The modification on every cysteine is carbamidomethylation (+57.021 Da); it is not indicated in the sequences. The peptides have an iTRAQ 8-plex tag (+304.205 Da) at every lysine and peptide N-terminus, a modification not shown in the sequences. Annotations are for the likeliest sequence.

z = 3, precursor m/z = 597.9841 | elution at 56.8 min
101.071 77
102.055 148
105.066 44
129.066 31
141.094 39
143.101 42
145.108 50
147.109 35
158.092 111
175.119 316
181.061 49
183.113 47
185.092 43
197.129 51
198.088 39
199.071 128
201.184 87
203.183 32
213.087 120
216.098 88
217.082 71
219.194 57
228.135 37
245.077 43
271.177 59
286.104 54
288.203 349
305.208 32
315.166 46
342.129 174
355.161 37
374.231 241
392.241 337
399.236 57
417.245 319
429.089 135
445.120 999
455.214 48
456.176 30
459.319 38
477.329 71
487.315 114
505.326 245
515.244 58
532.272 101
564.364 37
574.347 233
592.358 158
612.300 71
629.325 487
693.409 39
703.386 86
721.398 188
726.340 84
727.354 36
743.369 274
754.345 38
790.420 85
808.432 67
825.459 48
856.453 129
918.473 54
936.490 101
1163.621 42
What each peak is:
* 175.119 = y1 +R
* 288.203 = y2 +L
* 417.245 = y3 +E
* 532.272 = y4 +D
* 629.325 = y5 +P
* 315.166 = y5²⁺
* 743.369 = y6 +N
* 856.453 = y7 +L
* 392.241 = b1 +S
* 505.326 = b2 +L
* 592.358 = b3 +S
* 721.398 = b4 +E
* 808.432 = b5 +S
* 936.490 = b6 +Q
* 1163.621 = b8 +LN
* 158.092 = y1-NH3
* 271.177 = y2-NH3
* 399.236 = y3-H2O
* 515.244 = y4-NH3
* 612.300 = y5-NH3
* 726.340 = y6-NH3
* 487.315 = b2-H2O
* 574.347 = b3-H2O
* 703.386 = b4-H2O
* 790.420 = b5-H2O
* 477.329 = a2
* 564.364 = a3
* 693.409 = a4
* 185.092 = internal PD-CO
* 198.088 = internal SQ-H2O
* 199.071 = internal SE-H2O
* 213.087 = internal PD
* 216.098 = internal SQ
* 217.082 = internal SE
* 228.135 = internal LN
* 245.077 = internal DE
* 342.129 = internal PDE
* 455.214 = internal PDEL
* 456.176 = internal NPDE
* 101.071 = immonium Q
* 102.055 = immonium E
* 305.208 = whole tag
* 727.354 = y6-NH3 isotope
What it could be: {"SLSESQLNPDELR": "99%"}
Chemical formula: C68[13C]7H126N21[15N]O28
Calculated mass: 1790.9317 Da
Explained intensity: 71%
Bond coverage: 12 of 12
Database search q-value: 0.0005
Observed mass: 1790.930 Da

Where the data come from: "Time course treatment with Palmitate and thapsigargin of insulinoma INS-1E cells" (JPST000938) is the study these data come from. Sample source (organism): Rattus rattus. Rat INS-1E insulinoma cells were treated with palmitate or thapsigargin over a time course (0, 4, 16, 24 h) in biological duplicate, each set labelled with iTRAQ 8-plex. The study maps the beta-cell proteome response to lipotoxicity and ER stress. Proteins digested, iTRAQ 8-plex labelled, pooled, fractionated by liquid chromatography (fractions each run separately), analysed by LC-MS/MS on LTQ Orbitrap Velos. The protease here was trypsin. Run on LTQ Orbitrap Velos, fragmented with HCD.